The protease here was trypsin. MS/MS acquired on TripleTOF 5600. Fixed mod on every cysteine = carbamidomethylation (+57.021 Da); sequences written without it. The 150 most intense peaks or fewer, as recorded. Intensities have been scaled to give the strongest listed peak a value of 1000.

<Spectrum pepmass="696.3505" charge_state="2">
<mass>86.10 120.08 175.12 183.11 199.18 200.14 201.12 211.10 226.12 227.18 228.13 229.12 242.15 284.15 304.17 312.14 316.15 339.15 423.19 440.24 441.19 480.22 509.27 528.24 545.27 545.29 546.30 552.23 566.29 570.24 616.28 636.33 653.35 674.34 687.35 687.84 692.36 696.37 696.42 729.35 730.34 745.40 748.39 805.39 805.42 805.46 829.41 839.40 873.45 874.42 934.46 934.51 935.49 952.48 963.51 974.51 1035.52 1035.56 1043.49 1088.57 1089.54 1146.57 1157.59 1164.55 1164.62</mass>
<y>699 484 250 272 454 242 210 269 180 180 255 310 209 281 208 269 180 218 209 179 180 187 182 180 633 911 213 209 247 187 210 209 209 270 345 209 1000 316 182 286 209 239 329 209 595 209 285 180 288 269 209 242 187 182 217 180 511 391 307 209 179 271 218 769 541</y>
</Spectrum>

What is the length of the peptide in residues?
Number of residues: 11.

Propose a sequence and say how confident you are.
QVETELFPCLR, 99%

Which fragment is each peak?
86.10 = imm(L/I), 120.08 = imm(F), 175.12 = y1, 200.14 = a2, 228.13 = b2, 509.27 = y8-H2O++, 545.29 = y4, 546.30 = y4 iso1, 570.24 = b5-NH3, 687.35 = p-H2O++, 687.84 = p-NH3++, 692.36 = y5, 805.42 = y6, 829.41 = b7-H2O, 1035.52 = y8, 1146.57 = y9-H2O, 1164.55 = y9